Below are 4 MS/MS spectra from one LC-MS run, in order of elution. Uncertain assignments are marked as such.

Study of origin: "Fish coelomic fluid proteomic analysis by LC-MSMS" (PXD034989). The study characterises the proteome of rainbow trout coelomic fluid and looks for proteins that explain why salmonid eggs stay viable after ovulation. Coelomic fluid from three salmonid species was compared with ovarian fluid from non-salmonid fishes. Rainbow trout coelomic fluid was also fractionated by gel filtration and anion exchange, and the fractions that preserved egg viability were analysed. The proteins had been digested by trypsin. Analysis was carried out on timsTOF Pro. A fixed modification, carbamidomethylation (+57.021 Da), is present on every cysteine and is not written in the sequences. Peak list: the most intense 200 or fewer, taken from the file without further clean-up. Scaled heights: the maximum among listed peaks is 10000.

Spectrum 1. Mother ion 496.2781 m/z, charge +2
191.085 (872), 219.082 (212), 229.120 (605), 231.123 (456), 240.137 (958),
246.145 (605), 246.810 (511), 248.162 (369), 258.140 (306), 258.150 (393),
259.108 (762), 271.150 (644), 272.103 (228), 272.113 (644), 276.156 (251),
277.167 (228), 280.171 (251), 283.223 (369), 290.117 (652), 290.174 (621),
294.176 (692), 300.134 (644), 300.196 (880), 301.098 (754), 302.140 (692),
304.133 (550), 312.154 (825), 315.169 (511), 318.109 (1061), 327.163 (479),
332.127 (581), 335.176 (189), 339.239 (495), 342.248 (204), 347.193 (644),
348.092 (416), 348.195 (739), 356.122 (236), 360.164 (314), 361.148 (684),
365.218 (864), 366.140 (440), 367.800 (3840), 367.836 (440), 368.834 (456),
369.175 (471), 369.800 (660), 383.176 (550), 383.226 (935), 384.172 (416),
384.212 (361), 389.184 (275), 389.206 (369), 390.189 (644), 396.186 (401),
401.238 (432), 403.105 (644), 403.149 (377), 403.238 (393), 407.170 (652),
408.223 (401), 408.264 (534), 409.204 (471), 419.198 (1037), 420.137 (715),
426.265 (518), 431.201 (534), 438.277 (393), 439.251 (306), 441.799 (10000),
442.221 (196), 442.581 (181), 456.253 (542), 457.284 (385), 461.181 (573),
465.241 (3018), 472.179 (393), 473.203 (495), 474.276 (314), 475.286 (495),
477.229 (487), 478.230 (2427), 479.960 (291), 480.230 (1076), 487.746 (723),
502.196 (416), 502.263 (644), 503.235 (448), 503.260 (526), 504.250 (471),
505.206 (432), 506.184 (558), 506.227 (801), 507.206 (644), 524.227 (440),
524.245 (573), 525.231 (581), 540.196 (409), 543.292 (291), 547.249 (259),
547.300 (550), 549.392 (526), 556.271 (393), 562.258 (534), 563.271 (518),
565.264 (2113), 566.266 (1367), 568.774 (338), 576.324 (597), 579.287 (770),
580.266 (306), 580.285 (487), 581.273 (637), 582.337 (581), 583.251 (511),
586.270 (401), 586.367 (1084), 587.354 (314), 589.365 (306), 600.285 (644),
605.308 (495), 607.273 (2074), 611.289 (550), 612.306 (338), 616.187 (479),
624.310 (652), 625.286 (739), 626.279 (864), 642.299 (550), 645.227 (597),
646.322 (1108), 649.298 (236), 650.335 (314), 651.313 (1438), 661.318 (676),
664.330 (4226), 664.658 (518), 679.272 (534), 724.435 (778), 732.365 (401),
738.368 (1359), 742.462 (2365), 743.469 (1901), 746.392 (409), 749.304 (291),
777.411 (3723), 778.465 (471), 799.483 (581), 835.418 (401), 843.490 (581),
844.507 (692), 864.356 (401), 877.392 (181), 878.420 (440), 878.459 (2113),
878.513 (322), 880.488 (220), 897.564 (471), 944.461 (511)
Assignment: ITIVSMAEK, 99%
PTMs: none
Explained intensity: 16%
Fragment ions: 276.16 y2, 347.19 y3, 478.23 y4, 565.26 y5, 664.33 y6, 777.41 y7, 389.21 y7^2, 878.46 y8, 258.14 y2-18, 547.25 y5-18, 646.32 y6-18, 566.27 y5 iso1

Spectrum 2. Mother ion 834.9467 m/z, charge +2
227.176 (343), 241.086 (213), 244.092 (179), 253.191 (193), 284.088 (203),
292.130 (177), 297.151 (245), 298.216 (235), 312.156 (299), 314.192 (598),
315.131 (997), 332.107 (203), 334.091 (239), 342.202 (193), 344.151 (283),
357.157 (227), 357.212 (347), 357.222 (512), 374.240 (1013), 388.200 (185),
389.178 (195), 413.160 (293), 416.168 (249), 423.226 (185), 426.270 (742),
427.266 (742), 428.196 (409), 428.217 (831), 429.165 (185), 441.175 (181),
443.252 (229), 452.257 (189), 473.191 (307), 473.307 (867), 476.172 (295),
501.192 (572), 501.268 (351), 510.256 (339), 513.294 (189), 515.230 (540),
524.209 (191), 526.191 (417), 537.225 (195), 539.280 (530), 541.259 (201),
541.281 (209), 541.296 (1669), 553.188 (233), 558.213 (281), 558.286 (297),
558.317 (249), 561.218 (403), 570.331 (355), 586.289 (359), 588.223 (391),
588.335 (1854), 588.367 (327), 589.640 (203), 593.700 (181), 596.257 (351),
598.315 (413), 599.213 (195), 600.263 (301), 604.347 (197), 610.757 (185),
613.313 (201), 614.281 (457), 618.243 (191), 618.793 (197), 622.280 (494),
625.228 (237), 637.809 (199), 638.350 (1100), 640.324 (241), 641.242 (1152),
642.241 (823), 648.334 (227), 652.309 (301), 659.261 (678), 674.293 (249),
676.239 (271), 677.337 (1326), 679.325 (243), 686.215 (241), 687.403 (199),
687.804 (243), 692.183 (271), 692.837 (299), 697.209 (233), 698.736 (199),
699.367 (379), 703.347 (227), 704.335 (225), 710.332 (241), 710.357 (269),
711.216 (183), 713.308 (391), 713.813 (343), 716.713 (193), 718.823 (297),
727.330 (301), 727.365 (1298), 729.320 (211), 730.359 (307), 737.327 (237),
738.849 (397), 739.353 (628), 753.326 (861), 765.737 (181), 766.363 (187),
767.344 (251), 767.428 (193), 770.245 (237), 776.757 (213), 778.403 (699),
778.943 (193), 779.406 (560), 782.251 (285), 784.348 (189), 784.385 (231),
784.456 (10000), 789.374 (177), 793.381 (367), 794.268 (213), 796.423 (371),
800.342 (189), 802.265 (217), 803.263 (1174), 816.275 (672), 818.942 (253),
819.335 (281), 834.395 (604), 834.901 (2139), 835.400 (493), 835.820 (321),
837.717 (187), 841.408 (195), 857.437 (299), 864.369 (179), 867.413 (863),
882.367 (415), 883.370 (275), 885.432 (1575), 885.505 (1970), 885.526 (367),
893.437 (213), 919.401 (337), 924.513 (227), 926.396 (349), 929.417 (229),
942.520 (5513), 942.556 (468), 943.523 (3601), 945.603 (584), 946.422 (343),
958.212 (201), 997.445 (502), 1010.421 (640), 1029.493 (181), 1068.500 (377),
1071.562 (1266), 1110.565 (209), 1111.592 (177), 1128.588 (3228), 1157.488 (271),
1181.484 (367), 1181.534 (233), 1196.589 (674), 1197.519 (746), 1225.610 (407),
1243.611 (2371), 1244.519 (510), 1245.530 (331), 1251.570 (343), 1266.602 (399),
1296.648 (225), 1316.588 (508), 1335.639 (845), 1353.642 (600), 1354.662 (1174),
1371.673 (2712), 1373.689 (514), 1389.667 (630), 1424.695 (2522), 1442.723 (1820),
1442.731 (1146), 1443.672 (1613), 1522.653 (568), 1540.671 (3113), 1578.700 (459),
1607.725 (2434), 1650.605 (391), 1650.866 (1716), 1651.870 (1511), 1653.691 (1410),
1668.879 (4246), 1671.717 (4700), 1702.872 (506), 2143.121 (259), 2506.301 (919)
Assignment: ILAQDGEGTPVDVQVK, 99%
PTMs: none
Explained intensity: 48%
Fragment ions: 374.24 y3, 473.31 y4, 588.34 y5, 687.40 y6, 784.46 y7, 885.51 y8, 443.25 y8^2, 942.52 y9, 1071.56 y10, 1128.59 y11, 1243.61 y12, 1371.67 y13, 1442.72 y14, 778.40 y15^2, 227.18 b2, 298.22 b3, 426.27 b4, 541.30 b5, 598.32 b6, 727.37 b7, 784.39 b8, 885.43 b9, 1196.59 b12, 357.21 y3-17, 570.33 y5-18, 767.43 y7-17, 924.51 y9-18, 1110.57 y11-18, 1225.61 y12-18, 613.31 y12-18^2, 1353.64 y13-18, 1354.66 y13-17, 677.34 y13-18^2, 1424.70 y14-18, 710.33 b7-17, 766.36 b8-18, 767.34 b8-17, 867.41 b9-18, 699.37 a7, 857.44 a9, 1668.88 p, 244.09 internal QD, 312.16 internal PVD, 315.13 internal AQD, 428.22 internal LAQD, 539.28 internal PVDVQ, 638.35 internal PVDVQV, 943.52 y9 iso1

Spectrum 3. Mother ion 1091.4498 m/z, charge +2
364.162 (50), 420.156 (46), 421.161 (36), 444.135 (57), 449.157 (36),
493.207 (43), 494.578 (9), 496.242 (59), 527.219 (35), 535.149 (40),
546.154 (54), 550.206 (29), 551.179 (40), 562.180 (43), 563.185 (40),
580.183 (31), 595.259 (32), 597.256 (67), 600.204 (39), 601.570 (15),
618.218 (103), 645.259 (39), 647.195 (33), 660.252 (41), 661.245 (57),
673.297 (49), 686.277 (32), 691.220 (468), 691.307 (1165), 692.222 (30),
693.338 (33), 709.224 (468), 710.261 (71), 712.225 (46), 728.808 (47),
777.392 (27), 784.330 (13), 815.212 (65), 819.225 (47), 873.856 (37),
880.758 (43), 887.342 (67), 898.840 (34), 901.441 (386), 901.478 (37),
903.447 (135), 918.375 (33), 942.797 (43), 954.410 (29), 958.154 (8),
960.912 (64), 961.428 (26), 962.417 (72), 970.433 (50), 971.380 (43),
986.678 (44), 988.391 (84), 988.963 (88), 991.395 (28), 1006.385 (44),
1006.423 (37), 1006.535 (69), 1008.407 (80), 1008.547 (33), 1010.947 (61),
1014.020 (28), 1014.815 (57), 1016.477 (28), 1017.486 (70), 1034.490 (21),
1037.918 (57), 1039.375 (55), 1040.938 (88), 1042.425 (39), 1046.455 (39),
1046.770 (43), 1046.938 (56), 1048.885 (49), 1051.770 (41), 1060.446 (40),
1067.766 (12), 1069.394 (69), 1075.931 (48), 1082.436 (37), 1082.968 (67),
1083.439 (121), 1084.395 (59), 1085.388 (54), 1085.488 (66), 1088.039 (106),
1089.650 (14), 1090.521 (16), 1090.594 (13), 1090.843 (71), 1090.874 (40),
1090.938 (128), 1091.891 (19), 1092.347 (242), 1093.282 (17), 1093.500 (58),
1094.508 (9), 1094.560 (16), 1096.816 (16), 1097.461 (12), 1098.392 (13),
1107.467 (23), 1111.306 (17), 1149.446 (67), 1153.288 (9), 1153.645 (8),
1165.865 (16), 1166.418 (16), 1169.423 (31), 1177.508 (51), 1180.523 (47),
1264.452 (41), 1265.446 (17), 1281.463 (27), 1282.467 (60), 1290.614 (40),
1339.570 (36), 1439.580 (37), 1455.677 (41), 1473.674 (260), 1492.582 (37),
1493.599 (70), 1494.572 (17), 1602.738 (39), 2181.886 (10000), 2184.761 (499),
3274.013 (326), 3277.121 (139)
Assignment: TCGTCEPSLCDPLPTEGCK, 60%
Fragment ions: 364.16 y3, 493.21 y4, 691.31 y6, 901.44 y8, 1016.48 y9, 1473.67 y13, 1602.74 y14, 960.91 y17^2, 1040.94 y18^2, 420.16 b4, 580.18 b5, 709.22 b6, 1006.39 b9, 1166.42 b10, 1281.46 b11, 673.30 y6-18, 1455.68 y13-18, 562.18 b5-18, 691.22 b6-18, 988.39 b9-18, 1082.44 p-18^2, 2181.89 p, 692.22 b6-18 iso1

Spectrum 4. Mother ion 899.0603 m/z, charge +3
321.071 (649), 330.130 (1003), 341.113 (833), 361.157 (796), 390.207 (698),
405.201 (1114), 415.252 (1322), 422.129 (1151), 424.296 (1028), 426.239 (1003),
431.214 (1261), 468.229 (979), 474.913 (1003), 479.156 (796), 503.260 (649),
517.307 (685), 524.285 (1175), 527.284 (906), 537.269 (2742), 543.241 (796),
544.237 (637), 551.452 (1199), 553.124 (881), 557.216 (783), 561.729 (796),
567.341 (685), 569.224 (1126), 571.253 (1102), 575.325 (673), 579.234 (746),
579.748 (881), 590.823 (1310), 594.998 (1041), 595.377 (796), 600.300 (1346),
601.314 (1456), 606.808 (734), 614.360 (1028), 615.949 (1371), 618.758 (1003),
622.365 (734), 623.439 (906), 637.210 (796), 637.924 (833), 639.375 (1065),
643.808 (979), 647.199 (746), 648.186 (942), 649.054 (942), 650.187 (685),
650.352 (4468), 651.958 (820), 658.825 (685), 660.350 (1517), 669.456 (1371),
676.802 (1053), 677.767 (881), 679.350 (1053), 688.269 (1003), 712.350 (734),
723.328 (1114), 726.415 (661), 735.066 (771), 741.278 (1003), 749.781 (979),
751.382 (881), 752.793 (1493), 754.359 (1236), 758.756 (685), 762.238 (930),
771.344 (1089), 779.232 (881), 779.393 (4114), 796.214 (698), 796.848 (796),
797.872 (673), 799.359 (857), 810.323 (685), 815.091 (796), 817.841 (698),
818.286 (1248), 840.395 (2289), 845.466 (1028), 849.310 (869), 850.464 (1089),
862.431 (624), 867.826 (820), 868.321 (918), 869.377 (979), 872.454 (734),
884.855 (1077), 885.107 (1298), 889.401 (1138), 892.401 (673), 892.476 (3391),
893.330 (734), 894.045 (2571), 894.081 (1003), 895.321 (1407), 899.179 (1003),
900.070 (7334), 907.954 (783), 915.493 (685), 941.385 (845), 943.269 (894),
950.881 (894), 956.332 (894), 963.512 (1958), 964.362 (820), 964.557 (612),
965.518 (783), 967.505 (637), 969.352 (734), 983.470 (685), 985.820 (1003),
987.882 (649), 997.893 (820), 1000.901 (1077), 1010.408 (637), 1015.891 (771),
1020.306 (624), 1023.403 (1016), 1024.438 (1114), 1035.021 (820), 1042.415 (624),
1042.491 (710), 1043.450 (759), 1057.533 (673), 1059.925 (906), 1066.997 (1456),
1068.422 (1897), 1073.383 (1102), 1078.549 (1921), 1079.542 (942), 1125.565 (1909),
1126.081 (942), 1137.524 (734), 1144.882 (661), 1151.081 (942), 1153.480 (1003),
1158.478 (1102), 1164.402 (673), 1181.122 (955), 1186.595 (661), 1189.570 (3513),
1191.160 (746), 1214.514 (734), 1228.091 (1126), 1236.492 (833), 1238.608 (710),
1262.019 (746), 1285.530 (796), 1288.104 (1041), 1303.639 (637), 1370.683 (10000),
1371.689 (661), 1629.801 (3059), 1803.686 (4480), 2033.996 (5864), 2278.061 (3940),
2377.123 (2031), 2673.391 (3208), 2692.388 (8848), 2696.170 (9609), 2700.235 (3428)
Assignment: LTHLDMEDSDGCENDALEIFADGK, 90%
PTMs: only the fixed ones
Explained intensity: 14%
Fragment ions: 537.27 y5, 650.35 y6, 779.39 y7, 390.21 y7^2, 892.48 y8, 963.51 y9, 1078.55 y10, 840.40 b7, 579.23 b10^2, 1214.51 b11, 1803.69 b16, 1023.40 b18^2, 1153.48 b20^2, 1303.64 y12-18, 1024.44 b9-18, 893.33 b16-18^2